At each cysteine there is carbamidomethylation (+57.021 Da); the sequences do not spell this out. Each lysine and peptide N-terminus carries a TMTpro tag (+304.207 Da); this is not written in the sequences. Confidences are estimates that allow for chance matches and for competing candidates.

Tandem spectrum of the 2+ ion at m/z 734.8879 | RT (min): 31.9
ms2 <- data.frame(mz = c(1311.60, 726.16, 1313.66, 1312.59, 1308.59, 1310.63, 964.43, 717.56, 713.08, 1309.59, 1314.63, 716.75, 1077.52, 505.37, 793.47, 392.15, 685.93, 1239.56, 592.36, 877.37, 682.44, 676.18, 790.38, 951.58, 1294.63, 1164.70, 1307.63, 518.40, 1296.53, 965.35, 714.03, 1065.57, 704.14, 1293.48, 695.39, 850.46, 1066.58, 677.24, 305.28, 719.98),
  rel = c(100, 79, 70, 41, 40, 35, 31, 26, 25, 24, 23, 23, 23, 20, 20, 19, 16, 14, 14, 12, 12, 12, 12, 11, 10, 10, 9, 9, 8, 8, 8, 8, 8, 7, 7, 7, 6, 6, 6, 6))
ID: SLSSNGTNQTR
Conf.: 99%
PTMs: only the fixed ones
Monoisotopic mass: 1467.7602 Da
Mass error: +0.7 ppm
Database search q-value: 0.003
Peptide ends: one end was not made by the enzyme
Peaks accounted for:
392.15 → b1
505.37 → b2
518.40 → y4
592.36 → b3
726.16 → prec-H2O²⁺
790.38 → y7
793.47 → b5
850.46 → b6
877.37 → y8
951.58 → b7
964.43 → y9
965.35 → y9 iso1
1065.57 → b8
1066.58 → b8 iso1
1077.52 → y10
1294.63 → b10

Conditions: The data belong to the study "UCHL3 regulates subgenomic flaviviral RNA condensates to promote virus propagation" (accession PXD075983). The analysed material came from Homo sapiens. Sample details: strain: HEK293; material: streptavidin pulldown of cell lysate; extract: biotinylated proteins (BASU proximity labelling, streptavidin enrichment); mixed conditions: ZIKV sfRNA-BoxB or control RNA motif, Zika virus or mock infection. Proteolysis: trypsin. The fragmentation method was CID, and the measurements were made on Q Exactive HF. Low-resolution MS/MS; allow 0.5 m/z on fragment masses.